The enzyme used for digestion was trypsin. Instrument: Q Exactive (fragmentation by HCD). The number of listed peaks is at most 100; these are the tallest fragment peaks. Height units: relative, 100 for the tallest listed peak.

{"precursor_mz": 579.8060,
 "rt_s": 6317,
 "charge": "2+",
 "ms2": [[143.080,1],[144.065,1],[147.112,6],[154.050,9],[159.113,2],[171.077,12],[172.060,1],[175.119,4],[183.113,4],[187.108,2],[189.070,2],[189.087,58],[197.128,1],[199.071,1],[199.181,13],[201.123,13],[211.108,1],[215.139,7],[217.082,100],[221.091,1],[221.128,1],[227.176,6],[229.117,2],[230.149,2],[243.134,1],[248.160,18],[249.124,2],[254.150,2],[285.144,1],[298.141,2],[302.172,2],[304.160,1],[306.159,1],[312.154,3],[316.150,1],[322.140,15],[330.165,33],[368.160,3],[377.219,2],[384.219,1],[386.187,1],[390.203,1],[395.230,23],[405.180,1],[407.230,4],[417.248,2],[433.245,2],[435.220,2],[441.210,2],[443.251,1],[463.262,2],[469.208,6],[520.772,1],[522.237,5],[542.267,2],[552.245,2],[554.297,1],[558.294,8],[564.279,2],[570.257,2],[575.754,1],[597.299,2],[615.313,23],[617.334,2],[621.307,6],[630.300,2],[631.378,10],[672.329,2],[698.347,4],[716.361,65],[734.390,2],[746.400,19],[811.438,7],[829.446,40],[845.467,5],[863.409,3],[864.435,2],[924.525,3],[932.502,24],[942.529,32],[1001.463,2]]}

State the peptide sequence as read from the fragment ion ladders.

The precursor m/z of 579.8060 at charge 2+ translates to a neutral mass of 1157.597 Da.

y ladder, read from the C-terminal end, beginning with water plus a proton (19.018):
y1 147.112: +128.094 = K
y2 248.160: +101.048 = T
y3 395.230: +147.070 = F
y4 558.294: +163.064 = Y
y5 615.313: +57.019 = G
y6 716.361: +101.048 = T
y7 829.446: +113.085 = L/I
y8 942.529: +113.083 = L/I
MH+ - last y ion: 216.08 = a gap (could be C + L/I, or D + T, or E + S, in either order)

Beginning at a proton (1.007), read the b ions from the N-terminus:
b2 217.082: +216.075 = a gap (could be C + L/I, or D + T, or E + S, in either order)
b3 330.165: +113.083 = L/I
b4 443.251: +113.086 = L/I

That gives {216.075}LLTGYFTK; these steps do not settle the rest. I and L are not distinguished.

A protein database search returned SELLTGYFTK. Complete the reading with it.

216.075 Da is SE, whose residues add up to 216.075.
Calculated mass 1157.597 Da; observed 1157.597 Da.

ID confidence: 99%
Annotation:
217.08  b2
716.36  y6
189.09  a2
829.45  y7
330.17  b3
942.53  y8
395.23  y3
615.31  y5
248.16  y2
322.14  internal-TGY
199.18  internal-LL-CO
558.29  y4
215.14  internal-LT
811.44  y7-H2O
227.18  internal-LL
469.21  internal-TGYF
147.11  y1
698.35  y6-H2O
312.15  b3-H2O
368.16  internal-GYF
924.53  y8-H2O
230.15  y2-H2O
435.22  internal-LTGY
302.17  a3
249.12  internal-FT
377.22  y3-H2O
597.30  y5-H2O
221.13  internal-FT-CO
443.25  b4
243.13  internal-EL
221.09  internal-GY
199.07  b2-H2O
197.13  internal-LT-H2O